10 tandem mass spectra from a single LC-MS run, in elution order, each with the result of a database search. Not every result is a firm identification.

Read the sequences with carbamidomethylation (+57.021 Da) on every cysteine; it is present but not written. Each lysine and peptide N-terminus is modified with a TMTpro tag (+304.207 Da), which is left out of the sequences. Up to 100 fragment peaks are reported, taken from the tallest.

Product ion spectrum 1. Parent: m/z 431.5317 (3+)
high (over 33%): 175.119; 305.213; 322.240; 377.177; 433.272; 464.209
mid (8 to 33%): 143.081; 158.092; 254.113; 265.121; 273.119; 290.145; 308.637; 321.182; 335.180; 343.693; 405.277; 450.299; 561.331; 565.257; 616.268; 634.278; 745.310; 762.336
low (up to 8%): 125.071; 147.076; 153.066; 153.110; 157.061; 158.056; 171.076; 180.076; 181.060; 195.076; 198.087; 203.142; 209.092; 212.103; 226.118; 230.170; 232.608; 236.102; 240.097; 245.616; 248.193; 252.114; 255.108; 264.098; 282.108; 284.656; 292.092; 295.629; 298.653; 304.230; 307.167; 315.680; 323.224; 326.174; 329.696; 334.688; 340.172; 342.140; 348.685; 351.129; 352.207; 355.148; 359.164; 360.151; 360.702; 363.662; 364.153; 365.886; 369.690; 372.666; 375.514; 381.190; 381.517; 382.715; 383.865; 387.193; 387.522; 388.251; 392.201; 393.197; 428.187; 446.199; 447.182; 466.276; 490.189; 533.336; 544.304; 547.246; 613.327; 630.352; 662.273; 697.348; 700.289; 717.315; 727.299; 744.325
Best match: QQS[+79.9663]TSSDR - 0.99
Interpreted peaks: 464.209 = y4, 433.272 = b1, 175.119 = y1, 377.177 = y3, 305.213 = intact tag, 405.277 = a1, 565.257 = y5, 634.278 = y6-H3PO4, 290.145 = y2, 561.331 = b2, 158.092 = y1-NH3, 762.336 = y7-H3PO4, 273.119 = y2-NH3, 630.352 = b3-H3PO4, 446.199 = y4-H2O, 359.164 = y3-H2O, 360.151 = y3-NH3, 447.182 = y4-NH3, 547.246 = y5-H2O, 544.304 = b2-NH3, 533.336 = a2, 232.608 = y4++

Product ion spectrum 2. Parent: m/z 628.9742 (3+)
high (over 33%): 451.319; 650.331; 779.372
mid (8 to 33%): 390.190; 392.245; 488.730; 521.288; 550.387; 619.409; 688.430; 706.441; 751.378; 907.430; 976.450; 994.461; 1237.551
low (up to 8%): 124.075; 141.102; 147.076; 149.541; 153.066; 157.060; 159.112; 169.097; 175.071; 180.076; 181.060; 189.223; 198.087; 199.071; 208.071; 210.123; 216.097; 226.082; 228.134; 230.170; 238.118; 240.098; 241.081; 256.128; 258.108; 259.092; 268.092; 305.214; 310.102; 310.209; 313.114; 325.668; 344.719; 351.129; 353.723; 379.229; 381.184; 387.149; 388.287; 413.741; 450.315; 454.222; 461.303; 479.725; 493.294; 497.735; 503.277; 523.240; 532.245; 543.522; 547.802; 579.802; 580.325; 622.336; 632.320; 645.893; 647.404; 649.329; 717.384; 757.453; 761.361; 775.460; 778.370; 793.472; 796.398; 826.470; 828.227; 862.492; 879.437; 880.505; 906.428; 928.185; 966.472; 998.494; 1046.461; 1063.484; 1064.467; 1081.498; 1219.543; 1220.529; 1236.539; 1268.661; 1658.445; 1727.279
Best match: SEEEQSSSS[+79.9663]VK - 0.99
Interpreted peaks: 451.319 = y1, 650.331 = b3, 779.372 = b4, 907.430 = b5, 521.288 = b2, 619.409 = y3-H3PO4, 550.387 = y2, 994.461 = b6, 706.441 = y4-H3PO4, 751.378 = a4, 392.245 = b1, 1237.551 = b9-H3PO4, 976.450 = b6-H2O, 198.087 = int(QS-H2O), 240.098 = int(EQ-H2O), 259.092 = int(EE), 353.723 = y4-H3PO4++, 258.108 = int(EQ), 157.060 = int(SS-H2O), 241.081 = int(EE-H2O), 622.336 = a3, 305.214 = intact tag, 1063.484 = b7-H2O, 717.384 = y3, 147.076 = int(SS-CO), 793.472 = y5-H3PO4, 879.437 = a5, 761.361 = b4-H2O, 632.320 = b3-H2O, 880.505 = y6-H3PO4, 493.294 = a2, 1081.498 = b7, 216.097 = int(QS), 1064.467 = b7-NH3, 503.277 = b2-H2O, 175.071 = int(SS), 387.149 = int(EEQ), 310.209 = y3-H3PO4++, 966.472 = a6

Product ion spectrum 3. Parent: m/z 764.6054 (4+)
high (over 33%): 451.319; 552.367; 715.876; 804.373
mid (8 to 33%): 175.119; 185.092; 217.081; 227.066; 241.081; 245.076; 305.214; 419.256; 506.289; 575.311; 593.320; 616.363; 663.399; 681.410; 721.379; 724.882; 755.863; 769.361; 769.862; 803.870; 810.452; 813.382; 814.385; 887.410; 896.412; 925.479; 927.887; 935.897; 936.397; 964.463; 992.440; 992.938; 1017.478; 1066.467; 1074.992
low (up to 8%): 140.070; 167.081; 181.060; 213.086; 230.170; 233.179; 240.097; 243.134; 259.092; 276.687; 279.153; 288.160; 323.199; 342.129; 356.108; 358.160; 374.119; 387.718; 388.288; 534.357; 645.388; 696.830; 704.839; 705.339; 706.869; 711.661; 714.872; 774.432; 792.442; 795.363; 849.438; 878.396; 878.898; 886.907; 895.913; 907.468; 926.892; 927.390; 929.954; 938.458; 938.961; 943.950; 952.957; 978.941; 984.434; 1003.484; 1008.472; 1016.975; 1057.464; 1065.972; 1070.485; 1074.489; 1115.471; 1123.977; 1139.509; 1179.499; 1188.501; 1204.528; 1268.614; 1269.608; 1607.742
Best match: NSSQQDNSSRES[+79.9663]PSLEDEETK - 0.95
Interpreted peaks: 552.367 = y2, 451.319 = y1, 804.373 = b12-H3PO4++ 13C, 681.410 = y3, 936.397 = b14-NH3++, 803.870 = b12-H3PO4++, 935.897 = b14-H2O++, 992.938 = b15-NH3++, 245.076 = int(ED), 721.379 = b4, 593.320 = b3, 419.256 = b1, 964.463 = b6, 663.399 = y3-H2O, 925.479 = y5, 992.440 = b15-H2O++, 769.862 = b11++ 13C, 217.081 = int(ED-CO), 506.289 = b2, 575.311 = b3-H2O, 227.066 = int(ED-H2O), 305.214 = intact tag, 810.452 = y4, 769.361 = b11++, 241.081 = int(EE-H2O), 185.092 = int(PS), 896.412 = b14-H3PO4++ 13C, 374.119 = int(EDE), 1016.975 = b16-H3PO4++, 356.108 = int(EDE-H2O), 792.442 = y4-H2O, 259.092 = int(EE), 276.687 = y2++, 849.438 = b5, 1074.489 = b17-H3PO4++, 1065.972 = b16++, 895.913 = b14-H3PO4++, 534.357 = y2-H2O, 907.468 = y5-H2O, 167.081 = int(PS-H2O), 243.134 = int(LE), 358.160 = int(LED), 704.839 = b10++

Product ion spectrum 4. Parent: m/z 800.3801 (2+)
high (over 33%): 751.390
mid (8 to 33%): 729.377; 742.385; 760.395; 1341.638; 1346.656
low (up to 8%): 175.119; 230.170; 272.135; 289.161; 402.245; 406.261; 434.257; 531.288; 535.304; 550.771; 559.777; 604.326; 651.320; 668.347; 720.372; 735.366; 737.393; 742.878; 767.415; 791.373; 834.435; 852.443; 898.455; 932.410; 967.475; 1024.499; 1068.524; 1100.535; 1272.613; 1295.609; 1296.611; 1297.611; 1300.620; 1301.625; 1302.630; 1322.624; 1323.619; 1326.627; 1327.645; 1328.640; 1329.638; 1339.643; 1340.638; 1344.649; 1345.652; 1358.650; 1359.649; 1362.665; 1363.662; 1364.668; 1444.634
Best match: ETS[+79.9663]MVHELNR - 0.99
Interpreted peaks: 751.390 = parent-H3PO4++, 668.347 = y5, 175.119 = y1, 898.455 = y7, 402.245 = y3, 434.257 = b1, 1068.524 = y9-H3PO4, 604.326 = b3-H3PO4, 834.435 = b5-H3PO4, 967.475 = y8-H3PO4, 531.288 = y4, 735.366 = b4-H3PO4, 767.415 = y6, 791.373 = parent-H2O++, 550.771 = b7-H3PO4++, 535.304 = b2, 289.161 = y2, 1100.535 = b7-H3PO4, 272.135 = y2-NH3, 651.320 = y5-NH3, 932.410 = b5, 406.261 = a1

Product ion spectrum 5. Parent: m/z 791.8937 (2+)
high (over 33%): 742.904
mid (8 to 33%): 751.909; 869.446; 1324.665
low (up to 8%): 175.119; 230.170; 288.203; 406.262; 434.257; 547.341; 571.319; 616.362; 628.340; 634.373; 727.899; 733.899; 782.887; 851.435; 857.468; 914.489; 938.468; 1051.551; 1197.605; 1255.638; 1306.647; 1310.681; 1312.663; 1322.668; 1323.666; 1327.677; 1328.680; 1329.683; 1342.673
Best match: EIS[+79.9663]PGSGPGEIR - 0.70 or EISPGS[+79.9663]GPGEIR - 0.30
These differ only in where the modification sits.
Interpreted peaks, assuming the first: 742.904 = parent-H3PO4++, 869.446 = y9, 616.362 = b3-H3PO4, 288.203 = y2, 434.257 = b1, 628.340 = y6, 1051.551 = y11-H3PO4, 851.435 = y9-H2O, 175.119 = y1, 547.341 = b2, 938.468 = y10-H3PO4, 1197.605 = b10-H3PO4, 857.468 = b6-H3PO4, 782.887 = parent-H2O++, 571.319 = y5, 914.489 = b7-H3PO4, 1310.681 = b11-H3PO4, 406.262 = a1

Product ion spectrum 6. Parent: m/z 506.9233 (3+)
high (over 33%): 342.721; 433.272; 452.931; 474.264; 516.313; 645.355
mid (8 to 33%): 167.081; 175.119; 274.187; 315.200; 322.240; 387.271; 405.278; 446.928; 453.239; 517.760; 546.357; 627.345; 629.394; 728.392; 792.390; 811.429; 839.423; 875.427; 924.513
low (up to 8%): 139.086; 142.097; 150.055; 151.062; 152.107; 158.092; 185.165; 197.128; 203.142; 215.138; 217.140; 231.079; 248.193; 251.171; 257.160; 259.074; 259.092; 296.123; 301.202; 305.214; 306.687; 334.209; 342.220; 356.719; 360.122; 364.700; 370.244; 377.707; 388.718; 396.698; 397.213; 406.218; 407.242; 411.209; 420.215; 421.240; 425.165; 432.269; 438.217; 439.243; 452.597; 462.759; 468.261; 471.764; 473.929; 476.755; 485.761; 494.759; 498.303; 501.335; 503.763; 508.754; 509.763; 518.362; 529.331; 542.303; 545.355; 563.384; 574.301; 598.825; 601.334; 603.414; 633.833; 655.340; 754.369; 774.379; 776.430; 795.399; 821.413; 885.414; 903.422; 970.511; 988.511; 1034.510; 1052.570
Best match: QIT[+79.9663]M[+15.9949]EELVR - 0.99
Interpreted peaks: 433.272 = b1, 645.355 = y5, 474.264 = parent-H3PO4+++, 516.313 = y4, 175.119 = y1, 546.357 = b2, 387.271 = y3, 629.394 = b3-H3PO4, 875.427 = y7-H3PO4, 728.392 = y6-CH4SO, 792.390 = y6, 627.345 = y5-H2O, 274.187 = y2, 405.278 = a1, 305.214 = intact tag, 518.362 = a2, 158.092 = y1-NH3, 498.303 = y4-H2O, 257.160 = y2-NH3, 988.511 = y8-H3PO4, 364.700 = y6-CH4SO++, 494.759 = y8-H3PO4++, 259.092 = int(EE), 776.430 = b4-H3PO4, 529.331 = b2-NH3, 438.217 = y7-H3PO4++, 370.244 = y3-NH3, 1034.510 = b6-H3PO4, 774.379 = y6-H2O, 396.698 = y6++

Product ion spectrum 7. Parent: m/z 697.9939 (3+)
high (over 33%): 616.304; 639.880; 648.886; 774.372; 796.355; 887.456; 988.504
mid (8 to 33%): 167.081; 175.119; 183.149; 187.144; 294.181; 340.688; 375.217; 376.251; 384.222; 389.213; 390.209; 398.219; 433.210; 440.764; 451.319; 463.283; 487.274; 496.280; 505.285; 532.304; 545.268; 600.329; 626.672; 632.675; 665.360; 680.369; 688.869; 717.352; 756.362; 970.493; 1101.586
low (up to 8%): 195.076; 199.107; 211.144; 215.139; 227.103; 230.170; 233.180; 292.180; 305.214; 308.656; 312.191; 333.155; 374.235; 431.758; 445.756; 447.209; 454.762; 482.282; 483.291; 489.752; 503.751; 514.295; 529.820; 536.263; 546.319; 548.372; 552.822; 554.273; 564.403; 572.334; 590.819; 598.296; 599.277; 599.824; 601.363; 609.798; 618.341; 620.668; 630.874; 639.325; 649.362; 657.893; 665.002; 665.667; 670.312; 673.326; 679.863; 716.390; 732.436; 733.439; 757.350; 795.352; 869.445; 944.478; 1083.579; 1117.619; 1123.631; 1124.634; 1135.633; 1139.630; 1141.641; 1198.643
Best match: ASS[+79.9663]PS[+79.9663]PLTIGTPESQR - 0.98
Interpreted peaks: 774.372 = y7, 988.504 = y9, 887.456 = y8, 796.355 = b5-H3PO4, 616.304 = y5, 532.304 = b3-H3PO4, 183.149 = int(PL-CO), 376.251 = b1, 717.352 = y6, 390.209 = y3, 294.181 = int(PLT-H2O), 756.362 = y7-H2O, 970.493 = y9-H2O, 175.119 = y1, 463.283 = b2, 187.144 = int(LT-CO), 1101.586 = y10, 1198.643 = y11, 599.277 = y5-NH3, 312.191 = int(PLT), 869.445 = y8-H2O, 308.656 = y5++, 211.144 = int(PL), 305.214 = intact tag, 227.103 = int(PE), 1083.579 = y10-H2O, 590.819 = y11-H2O++, 215.139 = int(LT), 599.824 = y11++, 757.350 = y7-NH3, 598.296 = y5-H2O, 199.107 = int(TP)

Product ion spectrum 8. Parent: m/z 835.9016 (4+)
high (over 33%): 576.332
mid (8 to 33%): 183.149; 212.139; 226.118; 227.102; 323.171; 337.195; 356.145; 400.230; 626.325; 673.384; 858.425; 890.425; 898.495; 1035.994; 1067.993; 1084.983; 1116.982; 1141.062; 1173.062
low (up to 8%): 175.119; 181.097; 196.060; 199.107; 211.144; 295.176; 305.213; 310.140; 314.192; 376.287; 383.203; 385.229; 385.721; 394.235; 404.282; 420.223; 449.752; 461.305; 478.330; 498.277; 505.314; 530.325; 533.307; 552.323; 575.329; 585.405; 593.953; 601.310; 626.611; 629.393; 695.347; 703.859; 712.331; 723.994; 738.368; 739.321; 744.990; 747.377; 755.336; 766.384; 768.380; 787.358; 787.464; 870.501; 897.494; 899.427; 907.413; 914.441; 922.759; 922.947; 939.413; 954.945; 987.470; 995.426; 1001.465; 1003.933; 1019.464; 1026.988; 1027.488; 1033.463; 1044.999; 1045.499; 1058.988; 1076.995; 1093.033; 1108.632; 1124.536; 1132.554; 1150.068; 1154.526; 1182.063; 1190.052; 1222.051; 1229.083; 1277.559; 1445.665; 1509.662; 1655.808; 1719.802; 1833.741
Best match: VGDPPQPLPEEPM[+15.9949]EVQGAERAS[+79.9663]PEPQR - 0.99
Interpreted peaks: 576.332 = b3, 898.495 = b6, 673.384 = b4, 1067.993 = y19-H3PO4++, 626.325 = y5, 323.171 = int(PPQ), 183.149 = int(PL-CO), 226.118 = int(PQ), 400.230 = y3, 1116.982 = y19++, 1173.062 = y21-H3PO4++, 356.145 = int(PEE), 227.102 = int(PE), 890.425 = y16-H3PO4++, 1084.983 = y19-CH4SO++, 939.413 = y16++, 744.990 = y19+++, 404.282 = b1, 1222.051 = y21++, 175.119 = y1, 461.305 = b2, 199.107 = int(PE-CO), 1190.052 = y21-CH4SO++, 211.144 = int(PL), 1108.632 = b8, 533.307 = int(PPQPL), 954.945 = y17-H3PO4++, 907.413 = y16-CH4SO++, 870.501 = a6, 626.611 = y16+++, 383.203 = y3-NH3, 695.347 = y6-H3PO4, 766.384 = y7-H3PO4, 995.426 = y17-NH3++, 1124.536 = y20-H3PO4++, 703.859 = y13-H3PO4++, 376.287 = a1, 768.380 = y14-H3PO4++, 305.213 = intact tag, 1019.464 = y18-H3PO4++, 1277.559 = y11, 420.223 = int(PPQP), 1003.933 = y17++, 310.140 = int(DPP)

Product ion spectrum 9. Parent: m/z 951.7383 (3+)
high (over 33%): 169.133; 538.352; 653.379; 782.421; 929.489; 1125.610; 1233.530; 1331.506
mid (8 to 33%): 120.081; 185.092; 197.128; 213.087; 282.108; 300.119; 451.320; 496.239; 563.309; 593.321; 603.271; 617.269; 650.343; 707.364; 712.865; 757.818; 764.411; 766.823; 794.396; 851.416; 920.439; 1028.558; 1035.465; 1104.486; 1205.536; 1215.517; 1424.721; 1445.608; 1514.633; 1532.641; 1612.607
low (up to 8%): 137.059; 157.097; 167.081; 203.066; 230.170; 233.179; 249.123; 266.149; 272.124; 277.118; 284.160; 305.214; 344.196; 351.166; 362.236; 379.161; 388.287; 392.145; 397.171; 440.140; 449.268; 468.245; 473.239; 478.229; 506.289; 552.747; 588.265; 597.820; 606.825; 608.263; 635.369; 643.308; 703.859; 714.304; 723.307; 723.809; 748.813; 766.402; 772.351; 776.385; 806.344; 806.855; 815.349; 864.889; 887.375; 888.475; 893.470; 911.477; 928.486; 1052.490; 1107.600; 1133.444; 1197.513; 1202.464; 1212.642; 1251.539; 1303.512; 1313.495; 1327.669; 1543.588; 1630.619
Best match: GSGSGGSGS[+79.9663]DS[+79.9663]EPDSPVFEDSK - 0.99
Interpreted peaks: 929.489 = y5, 653.379 = y3, 782.421 = y4, 538.352 = y2, 169.133 = int(PV-CO), 1331.506 = b12-H3PO4, 1125.610 = y7, 300.119 = int(PDS), 794.396 = b7, 451.320 = y1, 197.128 = int(PV), 563.309 = y7++, 707.364 = b6, 712.865 = y10++, 593.321 = b4, 120.081 = Imm-F, 213.087 = int(PD), 282.108 = int(PDS-H2O), 1035.465 = b10-H3PO4, 650.343 = b5, 1028.558 = y6, 185.092 = int(SP), 764.411 = y4-H2O, 851.416 = b8, 920.439 = b9-H3PO4, 1424.721 = y10, 496.239 = int(PDSPV), 1212.642 = y8, 284.160 = int(SPV), 449.268 = b2, 344.196 = int(PVF), 249.123 = int(FE-CO), 506.289 = b3, 606.825 = y8++, 277.118 = int(FE), 362.236 = b1, 305.214 = intact tag, 1133.444 = b10, 911.477 = y5-H2O, 588.265 = int(PVFED), 766.402 = a7, 473.239 = int(PVFE), 1543.588 = b14-H3PO4, 703.859 = y10-H2O++, 266.149 = int(SPV-H2O), 157.097 = int(SP-CO), 1630.619 = b15-H3PO4, 397.171 = int(PDSP), 203.066 = int(DS), 643.308 = int(PDSPVF), 1327.669 = y9, 635.369 = y3-H2O, 1107.600 = y7-H2O, 1202.464 = b11-H3PO4, 776.385 = b7-H2O, 167.081 = int(SP-H2O), 392.145 = int(FED), 597.820 = y8-H2O++

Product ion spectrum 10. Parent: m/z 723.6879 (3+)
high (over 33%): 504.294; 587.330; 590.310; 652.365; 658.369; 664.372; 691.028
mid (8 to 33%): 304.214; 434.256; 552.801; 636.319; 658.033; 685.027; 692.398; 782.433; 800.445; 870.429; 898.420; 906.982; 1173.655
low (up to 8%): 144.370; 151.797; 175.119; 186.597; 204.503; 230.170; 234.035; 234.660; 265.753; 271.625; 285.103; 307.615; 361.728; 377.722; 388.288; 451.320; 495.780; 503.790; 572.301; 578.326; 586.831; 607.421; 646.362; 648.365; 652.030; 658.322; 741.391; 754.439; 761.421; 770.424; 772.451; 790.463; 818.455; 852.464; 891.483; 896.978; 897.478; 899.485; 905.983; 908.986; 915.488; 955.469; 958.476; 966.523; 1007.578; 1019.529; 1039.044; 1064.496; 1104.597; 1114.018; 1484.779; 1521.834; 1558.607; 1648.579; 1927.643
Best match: ESS[+79.9663]PIPS[+79.9663]PTSDRK - 0.85 or ES[+79.9663]SPIPS[+79.9663]PTSDRK - 0.10
These differ only in where the modification sits.
Interpreted peaks, assuming the first: 587.330 = y8-H3PO4++, 691.028 = parent-H3PO4+++, 504.294 = y6++, 590.310 = b3-H3PO4, 692.398 = y10-H3PO4++, 898.420 = b5, 1173.655 = y8-H3PO4, 434.256 = b1, 870.429 = a5, 800.445 = b5-H3PO4, 636.319 = y8++, 304.214 = y2++, 1064.496 = b7-H3PO4, 451.320 = y1, 1007.578 = y6, 361.728 = y3++, 495.780 = y6-NH3++, 741.391 = y10++, 607.421 = y2

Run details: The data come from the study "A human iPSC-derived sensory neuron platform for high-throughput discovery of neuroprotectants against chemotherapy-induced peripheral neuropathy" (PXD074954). The biological material was derived from Homo sapiens. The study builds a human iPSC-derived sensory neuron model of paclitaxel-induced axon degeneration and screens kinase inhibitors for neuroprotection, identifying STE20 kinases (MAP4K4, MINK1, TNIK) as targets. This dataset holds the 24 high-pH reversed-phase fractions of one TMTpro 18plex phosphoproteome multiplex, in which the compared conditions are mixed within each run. Sample conditions: run type: fraction series; extract: Fe-NTA phosphopeptide enrichment; fraction: 7. For digestion, trypsin was used. These are HCD spectra acquired on Orbitrap Ascend.